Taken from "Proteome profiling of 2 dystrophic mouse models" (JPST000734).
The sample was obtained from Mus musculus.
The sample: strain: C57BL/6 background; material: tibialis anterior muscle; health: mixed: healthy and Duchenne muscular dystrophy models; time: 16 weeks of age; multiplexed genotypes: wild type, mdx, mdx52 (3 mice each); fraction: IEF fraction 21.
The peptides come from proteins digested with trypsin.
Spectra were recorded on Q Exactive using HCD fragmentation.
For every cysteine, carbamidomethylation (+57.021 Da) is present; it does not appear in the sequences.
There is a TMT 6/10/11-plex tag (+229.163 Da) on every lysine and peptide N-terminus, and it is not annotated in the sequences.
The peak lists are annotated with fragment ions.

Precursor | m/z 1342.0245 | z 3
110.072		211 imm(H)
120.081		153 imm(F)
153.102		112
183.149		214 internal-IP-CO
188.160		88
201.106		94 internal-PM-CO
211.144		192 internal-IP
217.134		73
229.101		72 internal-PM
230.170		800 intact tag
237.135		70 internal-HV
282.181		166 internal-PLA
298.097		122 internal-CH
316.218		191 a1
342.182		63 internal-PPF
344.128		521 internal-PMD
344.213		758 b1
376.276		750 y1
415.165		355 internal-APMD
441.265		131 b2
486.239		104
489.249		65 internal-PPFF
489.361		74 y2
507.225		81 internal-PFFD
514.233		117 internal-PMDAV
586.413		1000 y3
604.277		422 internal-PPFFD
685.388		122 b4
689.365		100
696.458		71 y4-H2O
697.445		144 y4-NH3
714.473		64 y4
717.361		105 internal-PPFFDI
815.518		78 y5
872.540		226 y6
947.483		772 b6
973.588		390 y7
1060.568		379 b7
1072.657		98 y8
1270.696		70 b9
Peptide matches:
- NPPFFDIPLAPMDAVVGESADLECHVTGTQPIK, strong
Modifications: only the fixed ones
Matched intensity: 95%
Bond coverage: 14 of 32
Protein: Titin (Ttn, A2ASS6)
Protein positions: 9039-9071
Protein's organism: Mus musculus
Measured neutral mass: 4023.052 Da